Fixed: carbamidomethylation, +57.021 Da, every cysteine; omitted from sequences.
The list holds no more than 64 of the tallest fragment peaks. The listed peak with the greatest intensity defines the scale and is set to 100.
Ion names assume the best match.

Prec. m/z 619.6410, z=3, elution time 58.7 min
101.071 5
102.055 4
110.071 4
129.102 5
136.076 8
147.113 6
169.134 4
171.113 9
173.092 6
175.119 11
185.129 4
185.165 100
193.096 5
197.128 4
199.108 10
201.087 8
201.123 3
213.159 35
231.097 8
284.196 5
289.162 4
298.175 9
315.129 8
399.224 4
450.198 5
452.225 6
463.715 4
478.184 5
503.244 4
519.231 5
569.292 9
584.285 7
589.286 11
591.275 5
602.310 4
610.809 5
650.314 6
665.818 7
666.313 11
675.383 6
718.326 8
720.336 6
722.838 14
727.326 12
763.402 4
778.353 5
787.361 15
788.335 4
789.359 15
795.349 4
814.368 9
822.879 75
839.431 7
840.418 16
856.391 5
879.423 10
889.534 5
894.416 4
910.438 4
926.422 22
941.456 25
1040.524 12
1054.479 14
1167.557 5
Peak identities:
* 185.165 = a2
* 822.879 = y13^2
* 213.159 = b2
* 926.422 = y7
* 787.361 = y12^2
* 789.359 = y6
* 722.838 = y11^2
* 1054.479 = y8
* 175.119 = y1
* 589.286 = y4
* 666.313 = y10^2 13C
* 879.423 = y14^2
* 814.368 = y13-NH3^2
* 718.326 = y5
* 136.076 = Imm-Y
* 201.087 = int AE
* 315.129 = int AEN
* 584.285 = y9^2
* 665.818 = y10^2
* 452.225 = y3
* 173.092 = int AE-CO
* 1167.557 = y9
* 284.196 = b3
* 101.071 = Imm-Q
* 519.231 = y8-NH3^2
* 778.353 = y12-H2O^2
* 185.129 = int IA
* 289.162 = y2
* 463.715 = y7^2
* 102.055 = Imm-E
* 110.071 = Imm-H
Best hit: VIAENYLQHAEHYNR
Confidence: secure
Formula: C82H121N25O25; Precursor error: +2.5 ppm; Matched intensity: 67%; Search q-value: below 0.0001; Order not shown by the fragments: none
Likely co-fragmented peptide: TPVTLSYTNDK, charge 2, m/z 619.82; its peaks: y1 147.113, b2 199.108, b3 298.175, b4 399.224, y6 727.326, y8 941.456, y9 1040.524

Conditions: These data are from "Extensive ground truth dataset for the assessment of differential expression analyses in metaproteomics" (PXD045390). Enzyme used for proteolysis: trypsin. Fragmentation: HCD; instrument: Orbitrap Exploris 480.